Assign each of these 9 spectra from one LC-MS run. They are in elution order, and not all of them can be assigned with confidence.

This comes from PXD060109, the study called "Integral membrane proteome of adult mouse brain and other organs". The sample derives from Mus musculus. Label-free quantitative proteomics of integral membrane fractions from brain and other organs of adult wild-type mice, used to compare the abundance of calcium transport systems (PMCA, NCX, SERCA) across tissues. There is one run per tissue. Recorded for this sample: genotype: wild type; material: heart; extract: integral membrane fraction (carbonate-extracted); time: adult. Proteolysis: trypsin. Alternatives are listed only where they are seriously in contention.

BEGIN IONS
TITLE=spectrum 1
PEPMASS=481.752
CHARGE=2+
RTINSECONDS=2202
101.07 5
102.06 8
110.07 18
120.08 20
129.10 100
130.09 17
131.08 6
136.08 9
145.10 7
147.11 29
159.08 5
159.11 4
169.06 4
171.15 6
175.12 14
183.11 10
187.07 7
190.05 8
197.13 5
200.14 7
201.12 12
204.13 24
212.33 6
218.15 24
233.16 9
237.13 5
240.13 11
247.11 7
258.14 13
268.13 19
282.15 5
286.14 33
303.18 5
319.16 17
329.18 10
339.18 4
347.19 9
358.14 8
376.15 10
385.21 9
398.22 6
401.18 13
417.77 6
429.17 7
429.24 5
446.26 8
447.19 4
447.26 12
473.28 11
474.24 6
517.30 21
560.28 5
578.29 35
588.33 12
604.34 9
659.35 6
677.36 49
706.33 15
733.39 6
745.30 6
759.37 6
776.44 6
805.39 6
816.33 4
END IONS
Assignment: (fo)-GTVVMKDGK - 70%; or GT(fo)VVMKDGK - 15%
Species: Mus musculus
Peak annotations for the leading candidate:
y1	147.11
y2	204.13
y3	319.16
y4	447.26
y5	578.29
y6	677.36
y6++	339.18
y7	776.44
b2	187.07
b3	286.14
b4	385.21
b7	759.37
y1-H2O	129.10
y1-NH3	130.09
y4-H2O	429.24
y5-H2O	560.28
y6-H2O	659.35
b2-H2O	169.06
b3-H2O	268.13
a2	159.08
a3	258.14
VMKD internal	474.24

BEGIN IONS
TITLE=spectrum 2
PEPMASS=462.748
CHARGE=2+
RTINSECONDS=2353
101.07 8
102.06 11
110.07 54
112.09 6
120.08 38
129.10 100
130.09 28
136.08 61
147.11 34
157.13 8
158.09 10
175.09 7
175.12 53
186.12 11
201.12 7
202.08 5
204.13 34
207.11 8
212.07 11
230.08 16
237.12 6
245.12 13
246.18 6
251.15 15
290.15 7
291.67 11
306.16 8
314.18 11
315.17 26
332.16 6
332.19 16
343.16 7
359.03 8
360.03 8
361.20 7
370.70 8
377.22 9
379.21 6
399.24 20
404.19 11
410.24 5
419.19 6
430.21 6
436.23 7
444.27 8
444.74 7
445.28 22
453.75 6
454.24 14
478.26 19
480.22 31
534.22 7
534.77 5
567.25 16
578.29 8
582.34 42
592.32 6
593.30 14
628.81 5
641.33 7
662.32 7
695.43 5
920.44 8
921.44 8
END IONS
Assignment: (fo)-SNIHLQGK - 75%; or S(fo)NIHLQGK - 15%
Species: Mus musculus
Peak annotations for the leading candidate:
y1	147.11
y2	204.13
y3	332.19
y4	445.28
y5	582.34
y5++	291.67
y6	695.43
b2	230.08
b3	343.16
b4	480.22
b5	593.30
y1-H2O	129.10
y1-NH3	130.09
y2-H2O	186.12
y3-H2O	314.18
b2-H2O	212.07
a2	202.08
a3	315.17
precursor-H2O++	453.75
precursor-NH3++	454.24
HLQ internal	379.21
HLQG internal	436.23
immonium Q	101.07
immonium H	110.07

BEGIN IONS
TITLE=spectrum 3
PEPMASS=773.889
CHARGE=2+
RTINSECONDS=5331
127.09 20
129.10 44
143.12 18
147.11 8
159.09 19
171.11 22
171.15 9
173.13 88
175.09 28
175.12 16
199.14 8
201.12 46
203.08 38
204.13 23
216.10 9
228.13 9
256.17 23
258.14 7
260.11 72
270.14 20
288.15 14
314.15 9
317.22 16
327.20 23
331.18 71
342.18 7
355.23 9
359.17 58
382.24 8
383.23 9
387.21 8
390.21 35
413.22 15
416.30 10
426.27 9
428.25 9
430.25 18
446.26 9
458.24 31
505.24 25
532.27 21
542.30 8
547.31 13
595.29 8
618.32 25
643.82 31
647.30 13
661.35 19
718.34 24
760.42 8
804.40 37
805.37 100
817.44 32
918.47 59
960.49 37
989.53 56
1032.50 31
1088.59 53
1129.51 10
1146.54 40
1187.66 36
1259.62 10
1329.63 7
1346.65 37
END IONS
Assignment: TVSLNNLSADEVT(fo)R - 85%
PTMs: formylation on T13; Backbone bonds with an ion: 9 of 13; Species: Mus musculus
Peak annotations:
y1	175.12
y4	532.27
y5	647.30
y6	718.34
y7	805.37
y9	1032.50
y10	1146.54
y11	1259.62
y12	1346.65
b2	201.12
b3	288.15
y10-NH3	1129.51
y12-NH3	1329.63
b3-H2O	270.14
b4-H2O	383.23
a2	173.13

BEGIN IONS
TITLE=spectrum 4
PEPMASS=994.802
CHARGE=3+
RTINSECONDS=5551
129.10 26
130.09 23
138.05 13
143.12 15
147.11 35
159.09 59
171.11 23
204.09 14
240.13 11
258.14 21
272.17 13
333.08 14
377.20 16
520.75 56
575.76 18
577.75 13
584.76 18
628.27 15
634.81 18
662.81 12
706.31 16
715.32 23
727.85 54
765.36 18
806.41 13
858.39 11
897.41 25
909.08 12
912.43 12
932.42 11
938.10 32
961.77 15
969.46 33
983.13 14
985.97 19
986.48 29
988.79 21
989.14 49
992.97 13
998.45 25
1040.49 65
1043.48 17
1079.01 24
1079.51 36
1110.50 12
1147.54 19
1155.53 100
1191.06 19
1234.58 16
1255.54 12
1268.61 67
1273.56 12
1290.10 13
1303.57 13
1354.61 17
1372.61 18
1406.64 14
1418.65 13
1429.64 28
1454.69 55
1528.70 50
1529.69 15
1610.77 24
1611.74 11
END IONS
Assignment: VASEQSSHATC(pam)TVGVWIDAGSRYETEK - 75%
Peak annotations:
y1	147.11
y3	377.20
y7	912.43
y8	969.46
y9	1040.49
y9++	520.75
y10	1155.53
y11	1268.61
y11++	634.81
y12	1454.69
y12++	727.85
y14	1610.77
y17++	992.97
y18++	1043.48
y19++	1079.01
y20++	1147.54
y21++	1191.06
y22++	1234.58
y25++	1406.64
y25+++	938.10
b2	171.11
b3	258.14
b9	897.41
b10	998.45
b12	1273.56
b13	1372.61
b14	1429.64
b14++	715.32
b15	1528.70
b21++	1079.51
b26++	1418.65
y1-H2O	129.10
y1-NH3	130.09
y23-NH3++	1290.10
b3-H2O	240.13
b11-H2O++	577.75
b12-H2O	1255.54
b12-H2O++	628.27
b13-H2O	1354.61
b14-H2O++	706.31
a2	143.12
precursor-H2O+++	988.79
precursor-NH3+++	989.14
immonium W	159.09

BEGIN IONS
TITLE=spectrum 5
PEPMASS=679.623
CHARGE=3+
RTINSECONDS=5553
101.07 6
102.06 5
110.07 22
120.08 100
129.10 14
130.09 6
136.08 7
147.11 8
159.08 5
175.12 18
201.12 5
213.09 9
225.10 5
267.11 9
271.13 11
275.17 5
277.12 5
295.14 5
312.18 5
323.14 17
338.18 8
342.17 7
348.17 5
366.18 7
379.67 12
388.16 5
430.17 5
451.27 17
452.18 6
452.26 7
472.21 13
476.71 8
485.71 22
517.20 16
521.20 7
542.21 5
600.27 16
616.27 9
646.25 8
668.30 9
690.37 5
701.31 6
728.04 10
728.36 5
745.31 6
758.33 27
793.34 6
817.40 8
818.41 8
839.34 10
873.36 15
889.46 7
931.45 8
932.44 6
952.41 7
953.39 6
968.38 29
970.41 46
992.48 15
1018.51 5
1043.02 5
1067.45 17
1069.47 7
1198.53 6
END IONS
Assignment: (fo)-FFESYHEVPDGTQC(cam)HR - 85%
PTMs: formylation on the N-terminus and carbamidomethylation on C14; Backbone bonds with an ion: 13 of 15; Species: Mus musculus
Peak annotations:
y1	175.12
y2	312.18
y3	472.21
y4	600.27
y5	701.31
y6	758.33
y6++	379.67
y7	873.36
y8	970.41
y8++	485.71
y9	1069.47
y10	1198.53
y11++	668.30
y13++	793.34
b2	323.14
b3	452.18
b6	839.34
b7	968.38
b8	1067.45
y8-H2O	952.41
y8-NH3	953.39
y8-H2O++	476.71
b4-H2O	521.20
a2	295.14
GT internal	159.08
PD internal	213.09
HE internal	267.11
FE internal	277.12
HEV-H2O internal	348.17
HEV internal	366.18
SYH internal	388.16
ESYH internal	517.20
immonium Q	101.07
immonium E	102.06
immonium H	110.07
immonium F	120.08
immonium Y	136.08

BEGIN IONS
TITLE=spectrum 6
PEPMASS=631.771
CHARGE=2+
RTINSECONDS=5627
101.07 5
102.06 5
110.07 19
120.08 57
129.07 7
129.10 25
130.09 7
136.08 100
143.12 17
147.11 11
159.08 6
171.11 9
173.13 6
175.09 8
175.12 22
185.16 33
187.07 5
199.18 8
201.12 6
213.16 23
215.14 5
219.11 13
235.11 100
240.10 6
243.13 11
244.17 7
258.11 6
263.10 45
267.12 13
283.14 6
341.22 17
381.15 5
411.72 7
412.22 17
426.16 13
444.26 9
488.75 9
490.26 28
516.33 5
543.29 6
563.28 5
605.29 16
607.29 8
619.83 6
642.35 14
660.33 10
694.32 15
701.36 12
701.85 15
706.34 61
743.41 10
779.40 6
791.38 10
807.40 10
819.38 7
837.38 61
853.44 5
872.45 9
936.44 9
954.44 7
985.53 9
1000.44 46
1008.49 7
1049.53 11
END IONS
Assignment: DFYMTDSIS(fo)R - 45%; or DFYMTDS(fo)ISR - 45%
Species: Mus musculus
Peak annotations for the leading candidate:
y1	175.12
y4	490.26
y5	605.29
y6	706.34
y7	837.38
y8	1000.44
b2	263.10
b3	426.16
a2	235.11
SI-CO internal	173.13
SI internal	201.12
immonium F	120.08
immonium Y	136.08

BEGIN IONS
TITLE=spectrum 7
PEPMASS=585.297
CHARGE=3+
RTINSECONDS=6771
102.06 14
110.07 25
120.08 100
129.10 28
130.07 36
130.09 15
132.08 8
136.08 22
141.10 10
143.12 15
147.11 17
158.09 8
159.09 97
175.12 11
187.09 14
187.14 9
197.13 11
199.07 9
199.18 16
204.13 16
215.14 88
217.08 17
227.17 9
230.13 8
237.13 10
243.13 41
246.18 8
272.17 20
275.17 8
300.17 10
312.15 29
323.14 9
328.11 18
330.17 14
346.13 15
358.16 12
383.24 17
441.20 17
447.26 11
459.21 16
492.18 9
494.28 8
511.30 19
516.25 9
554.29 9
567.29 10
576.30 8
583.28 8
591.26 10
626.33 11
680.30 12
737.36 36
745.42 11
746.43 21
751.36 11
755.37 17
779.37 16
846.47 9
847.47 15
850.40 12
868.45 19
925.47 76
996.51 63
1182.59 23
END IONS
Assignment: LEDTLWAGLT(fo)DQHVK - 90%
PTMs: formylation on T10; Backbone bonds with an ion: 13 of 14; Species: Mus musculus
Peak annotations:
y1	147.11
y2	246.18
y3	383.24
y4	511.30
y5	626.33
y6	755.37
y7	868.45
y8	925.47
y9	996.51
y10	1182.59
b2	243.13
b3	358.16
b4	459.21
y1-H2O	129.10
y1-NH3	130.09
y4-NH3	494.28
y6-H2O	737.36
y10-NH3++	583.28
b4-H2O	441.20
b5-H2O	554.29
a2	215.14
a3	330.17
DT-H2O internal	199.07
DT internal	217.08
HV internal	237.13
LW-CO internal	272.17
LW internal	300.17
EDT-H2O internal	328.11
EDT internal	346.13
DTLW internal	516.25
immonium E	102.06
immonium H	110.07
immonium W	159.09

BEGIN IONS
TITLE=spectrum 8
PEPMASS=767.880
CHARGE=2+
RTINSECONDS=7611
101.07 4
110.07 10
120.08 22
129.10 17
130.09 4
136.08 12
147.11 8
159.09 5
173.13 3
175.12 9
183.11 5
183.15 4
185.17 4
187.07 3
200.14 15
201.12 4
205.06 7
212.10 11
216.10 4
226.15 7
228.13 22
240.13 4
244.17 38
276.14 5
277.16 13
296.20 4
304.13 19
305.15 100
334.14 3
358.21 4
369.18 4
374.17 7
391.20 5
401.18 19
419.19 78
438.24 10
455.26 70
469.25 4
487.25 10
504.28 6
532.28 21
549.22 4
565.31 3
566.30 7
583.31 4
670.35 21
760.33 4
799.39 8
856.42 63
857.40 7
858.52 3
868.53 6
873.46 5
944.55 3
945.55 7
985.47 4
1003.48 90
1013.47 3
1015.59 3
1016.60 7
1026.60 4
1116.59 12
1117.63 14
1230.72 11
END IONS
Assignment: (fo)-YLNIFGESQPNPK - 85%
PTMs: formylation on the N-terminus; Backbone bonds with an ion: 11 of 12; Species: Mus musculus
Peak annotations:
y1	147.11
y2	244.17
y3	358.21
y4	455.26
y5	583.31
y6	670.35
y7	799.39
y8	856.42
y9	1003.48
b2	305.15
b3	419.19
b4	532.28
y1-H2O	129.10
y1-NH3	130.09
y2-H2O	226.15
y4-NH3	438.24
y5-NH3	566.30
y9-H2O	985.47
b3-H2O	401.18
a2	277.16
a3	391.20
a4	504.28
GE internal	187.07
LN-CO internal	200.14
PN internal	212.10
SQ internal	216.10
LN internal	228.13
FGE internal	334.14
immonium Q	101.07
immonium F	120.08
immonium Y	136.08

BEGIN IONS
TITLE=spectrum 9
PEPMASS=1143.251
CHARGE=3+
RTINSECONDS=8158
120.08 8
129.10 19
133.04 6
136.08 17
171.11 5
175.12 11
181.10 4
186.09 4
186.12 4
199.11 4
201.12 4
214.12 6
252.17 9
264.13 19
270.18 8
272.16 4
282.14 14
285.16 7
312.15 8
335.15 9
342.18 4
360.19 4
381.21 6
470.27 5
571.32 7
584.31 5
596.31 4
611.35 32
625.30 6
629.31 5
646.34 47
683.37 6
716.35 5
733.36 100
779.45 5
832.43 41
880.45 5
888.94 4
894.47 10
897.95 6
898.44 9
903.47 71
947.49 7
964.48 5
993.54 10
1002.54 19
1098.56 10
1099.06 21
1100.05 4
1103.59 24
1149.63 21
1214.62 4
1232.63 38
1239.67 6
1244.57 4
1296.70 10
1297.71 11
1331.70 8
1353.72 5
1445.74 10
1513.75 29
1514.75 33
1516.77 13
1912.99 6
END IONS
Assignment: (fo)-LKPPFPADVGVFGC(cam)PTTVANVETVAVSPTIC(cam)R - 65%; or LK(fo)PPFPADVGVFGC(cam)PTTVANVETVAVSPTIC(cam)R - 10%
Peak annotations for the leading candidate:
y1	175.12
y2	335.15
y5	646.34
y6	733.36
y7	832.43
y8	903.47
y9	1002.54
y10	1103.59
y11	1232.63
y12	1331.70
y13	1445.74
y14	1516.77
b2	270.18
b5	611.35
b7	779.45
b8	894.47
b9	993.54
b11	1149.63
b12	1296.70
b13	1353.72
b14	1513.75
b21++	1098.56
y5-NH3	629.31
y11-H2O	1214.62
b2-H2O	252.17
b17-H2O++	897.95
b17-NH3++	898.44
b18-H2O++	947.49
VA internal	171.11
PT-H2O internal	181.10
AN internal	186.09
NV-CO internal	186.12
PT internal	199.11
TV internal	201.12
NV internal	214.12
TVA internal	272.16
VAN internal	285.16
PPF internal	342.18
PTTVAN internal	584.31
PPFPAD internal	625.30
immonium F	120.08
immonium C(cam)	133.04
b21++ 13C	1099.06
b12 13C	1297.71
b14 13C	1514.75